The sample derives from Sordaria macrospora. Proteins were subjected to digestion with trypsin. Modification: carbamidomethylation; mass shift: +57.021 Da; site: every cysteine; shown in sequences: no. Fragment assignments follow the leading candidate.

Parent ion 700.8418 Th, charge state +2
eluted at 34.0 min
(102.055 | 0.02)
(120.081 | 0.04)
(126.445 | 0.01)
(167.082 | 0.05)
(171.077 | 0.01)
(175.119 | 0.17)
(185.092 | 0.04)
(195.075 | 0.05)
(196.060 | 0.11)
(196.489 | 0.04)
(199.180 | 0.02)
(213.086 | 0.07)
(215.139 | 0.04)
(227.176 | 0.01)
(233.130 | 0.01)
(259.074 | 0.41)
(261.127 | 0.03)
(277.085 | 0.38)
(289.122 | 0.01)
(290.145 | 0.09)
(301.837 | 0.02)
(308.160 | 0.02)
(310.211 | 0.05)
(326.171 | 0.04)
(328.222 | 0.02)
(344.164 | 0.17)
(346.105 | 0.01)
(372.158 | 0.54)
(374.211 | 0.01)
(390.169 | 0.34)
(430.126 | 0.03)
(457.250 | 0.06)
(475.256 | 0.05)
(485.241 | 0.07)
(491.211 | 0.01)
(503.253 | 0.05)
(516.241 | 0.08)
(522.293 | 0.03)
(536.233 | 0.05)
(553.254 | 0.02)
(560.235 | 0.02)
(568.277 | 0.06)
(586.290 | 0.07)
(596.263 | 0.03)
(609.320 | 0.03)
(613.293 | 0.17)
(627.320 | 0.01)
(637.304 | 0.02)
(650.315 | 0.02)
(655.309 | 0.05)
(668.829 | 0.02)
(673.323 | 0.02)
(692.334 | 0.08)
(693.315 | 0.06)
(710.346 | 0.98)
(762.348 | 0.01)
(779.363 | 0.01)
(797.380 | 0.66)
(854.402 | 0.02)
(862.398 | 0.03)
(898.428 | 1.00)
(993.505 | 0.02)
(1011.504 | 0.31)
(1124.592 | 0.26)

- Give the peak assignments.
  a1 (102.06) | internal SP-H2O (167.08) | y1 (175.12) | internal SP (185.09) | internal LL-CO (199.18) | b2-CH4SO (213.09) | internal LT (215.14) | internal LL (227.18) | internal M[Oxidation]L-CO (233.13) | b2-H2O (259.07) | internal M[Oxidation]L (261.13) | b2 (277.09) | y2 (290.15) | internal LLT-H2O (310.21) | b3-CH4SO (326.17) | internal LLT (328.22) | b3-H2O (372.16) | internal M[Oxidation]LL (374.21) | b3 (390.17) | a4 (475.26) | b4-H2O (485.24) | b4 (503.25) | y4 (516.24) | internal PPPED (536.23) | b5-H2O (586.29) | y5-NH3 (596.26) | y5 (613.29) | b6-H2O (673.32) | y6-NH3 (693.32) | y6 (710.35) | y7-H2O (779.36) | y7 (797.38) | y8 (898.43) | y9-H2O (993.51) | y9 (1011.50) | y10 (1124.59)

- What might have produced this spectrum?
  EM[Oxidation]LLTSPPPEDR - confident

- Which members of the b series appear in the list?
  b2, b3 and b4.